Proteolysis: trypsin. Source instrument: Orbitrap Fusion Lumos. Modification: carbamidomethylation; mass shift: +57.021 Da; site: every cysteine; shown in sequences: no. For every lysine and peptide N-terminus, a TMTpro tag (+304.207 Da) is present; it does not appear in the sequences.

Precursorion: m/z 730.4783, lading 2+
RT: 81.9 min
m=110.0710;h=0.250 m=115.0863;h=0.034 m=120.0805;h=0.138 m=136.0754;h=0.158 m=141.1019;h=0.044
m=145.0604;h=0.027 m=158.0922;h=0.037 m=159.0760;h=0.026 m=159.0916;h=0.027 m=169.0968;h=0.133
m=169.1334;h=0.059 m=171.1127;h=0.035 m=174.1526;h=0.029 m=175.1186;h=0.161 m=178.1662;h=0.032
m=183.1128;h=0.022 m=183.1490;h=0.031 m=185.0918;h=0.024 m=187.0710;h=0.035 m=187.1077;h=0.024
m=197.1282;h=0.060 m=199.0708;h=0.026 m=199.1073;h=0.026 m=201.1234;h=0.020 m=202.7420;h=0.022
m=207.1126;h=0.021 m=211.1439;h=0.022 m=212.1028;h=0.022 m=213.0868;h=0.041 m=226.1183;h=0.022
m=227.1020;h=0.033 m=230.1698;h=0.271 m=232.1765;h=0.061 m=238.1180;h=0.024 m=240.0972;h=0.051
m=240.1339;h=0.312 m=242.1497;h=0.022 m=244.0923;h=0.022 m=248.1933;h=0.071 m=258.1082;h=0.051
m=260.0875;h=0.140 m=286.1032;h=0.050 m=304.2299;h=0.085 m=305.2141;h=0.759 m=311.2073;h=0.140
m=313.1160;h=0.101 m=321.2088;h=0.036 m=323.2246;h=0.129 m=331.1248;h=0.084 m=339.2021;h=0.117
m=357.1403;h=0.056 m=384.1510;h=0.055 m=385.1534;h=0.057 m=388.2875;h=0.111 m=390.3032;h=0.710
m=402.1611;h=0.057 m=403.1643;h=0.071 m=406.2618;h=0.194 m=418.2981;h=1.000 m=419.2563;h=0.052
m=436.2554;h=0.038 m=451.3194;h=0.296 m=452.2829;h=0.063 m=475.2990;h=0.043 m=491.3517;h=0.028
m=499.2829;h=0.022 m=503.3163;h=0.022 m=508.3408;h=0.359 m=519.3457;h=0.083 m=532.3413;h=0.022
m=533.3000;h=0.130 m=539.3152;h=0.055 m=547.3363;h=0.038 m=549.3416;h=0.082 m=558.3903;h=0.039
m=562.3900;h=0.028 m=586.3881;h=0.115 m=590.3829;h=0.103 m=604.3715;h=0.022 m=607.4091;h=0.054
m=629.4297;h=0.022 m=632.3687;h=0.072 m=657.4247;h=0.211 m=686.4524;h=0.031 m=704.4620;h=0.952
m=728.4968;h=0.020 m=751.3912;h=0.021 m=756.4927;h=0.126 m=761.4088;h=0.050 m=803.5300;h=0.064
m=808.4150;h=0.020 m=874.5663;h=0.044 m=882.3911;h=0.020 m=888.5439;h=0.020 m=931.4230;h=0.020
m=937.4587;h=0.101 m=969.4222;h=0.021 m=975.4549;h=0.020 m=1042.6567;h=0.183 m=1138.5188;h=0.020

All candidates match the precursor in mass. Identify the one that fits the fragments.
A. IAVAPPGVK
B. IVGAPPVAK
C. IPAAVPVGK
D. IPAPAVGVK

Chosen: C (IPAAVPVGK).

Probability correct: 99%
Peak assignments:
int. PA-28 141.10
int. PA 169.10
int. VP-28 169.13
int. AV 171.11
int. VP 197.13
int. PAA 240.13
int. AAV 242.15
whole tag 305.21
int. PAAV 339.20
a_1 390.30
b_1 418.30
int. PAAVP 436.26
y_1 451.32
y_2 508.34
a_3 558.39
b_3 586.39
y_3-17 590.38
y_3 607.41
a_4 629.43
b_4 657.42
y_4-18 686.45
y_4 704.46
a_5 728.50
b_5 756.49
y_5 803.53
y_6 874.57
y_8 1042.66